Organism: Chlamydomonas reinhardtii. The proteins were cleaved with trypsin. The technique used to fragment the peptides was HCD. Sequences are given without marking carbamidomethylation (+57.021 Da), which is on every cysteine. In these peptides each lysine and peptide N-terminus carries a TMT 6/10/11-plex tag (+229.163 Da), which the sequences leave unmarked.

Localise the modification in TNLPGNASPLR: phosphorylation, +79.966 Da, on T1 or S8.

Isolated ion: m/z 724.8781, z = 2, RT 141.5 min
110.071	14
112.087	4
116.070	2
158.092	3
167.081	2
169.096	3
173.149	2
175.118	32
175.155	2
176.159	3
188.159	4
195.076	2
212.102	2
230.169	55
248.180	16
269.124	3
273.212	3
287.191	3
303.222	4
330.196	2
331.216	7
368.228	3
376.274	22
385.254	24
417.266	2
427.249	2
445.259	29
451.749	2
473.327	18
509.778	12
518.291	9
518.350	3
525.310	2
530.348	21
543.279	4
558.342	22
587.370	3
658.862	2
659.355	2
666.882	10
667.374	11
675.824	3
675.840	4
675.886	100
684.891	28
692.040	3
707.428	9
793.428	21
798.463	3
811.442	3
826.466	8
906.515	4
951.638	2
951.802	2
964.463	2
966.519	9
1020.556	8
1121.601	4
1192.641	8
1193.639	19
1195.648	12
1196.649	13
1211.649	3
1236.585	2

So it is S8: TNLPGNAS[+79.9663]PLR. b(2) at 445.259, b(3) at 558.342 and b(6) at 826.466 can be matched with the modification on S8, but not with it on T1.

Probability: 99%
Identified fragments:
675.89  precursor-H3PO4^2+
230.17  whole tag
175.12  y(1)
445.26  b(2)
385.25  y(3)
558.34  b(3)
793.43  y(8)-H3PO4
530.35  a(3)
966.52  b(8)-H3PO4
1020.56  y(10)-H3PO4
826.47  b(6)
331.22  b(1)
303.22  a(1)
906.52  y(9)-H3PO4
112.09  immonium R-NH3
158.09  y(1)-NH3
798.46  a(6)
269.12  int. PGN
368.23  y(3)-NH3
427.25  b(2)-H2O
525.31  y(5)-H3PO4
417.27  a(2)